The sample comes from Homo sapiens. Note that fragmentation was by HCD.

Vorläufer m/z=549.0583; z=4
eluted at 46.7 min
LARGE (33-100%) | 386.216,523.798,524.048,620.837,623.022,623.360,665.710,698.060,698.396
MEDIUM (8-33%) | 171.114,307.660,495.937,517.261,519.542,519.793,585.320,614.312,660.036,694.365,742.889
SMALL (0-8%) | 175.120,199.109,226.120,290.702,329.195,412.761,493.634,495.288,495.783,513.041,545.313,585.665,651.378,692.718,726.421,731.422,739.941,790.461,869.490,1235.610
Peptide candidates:
1. TPQLRLPFAARLNTPMGPGR: 99%
Elemental formula: C97H161N31O25S | Theoretical neutral mass: 2192.2001 Da | Cleavages seen: 13 of 19 | Organism: Homo sapiens | Observed mass: 2192.204 Da | Stretches of unproven order: L4-L6, A10-N13, P18-G19
Assigned peaks:
m/z 171.11: a2+
m/z 175.12: y1+
m/z 199.11: b2+
m/z 226.12: internal PQ
m/z 307.66: y6++
m/z 329.20: y3+
m/z 386.22: y4+
m/z 493.63: b13+++
m/z 517.26: y5+
m/z 523.80: y19++++
m/z 524.05: y19++++ isotope
m/z 585.32: y11++
m/z 614.31: y6+
m/z 620.84: y12++
m/z 623.02: y17+++
m/z 623.36: y17+++ isotope
m/z 665.71: y18+++
m/z 694.37: y13++
m/z 698.06: y19+++
m/z 698.40: y19+++ isotope
m/z 731.42: b13-NH3++
m/z 739.94: b13++
m/z 742.89: y14++
m/z 790.46: b14++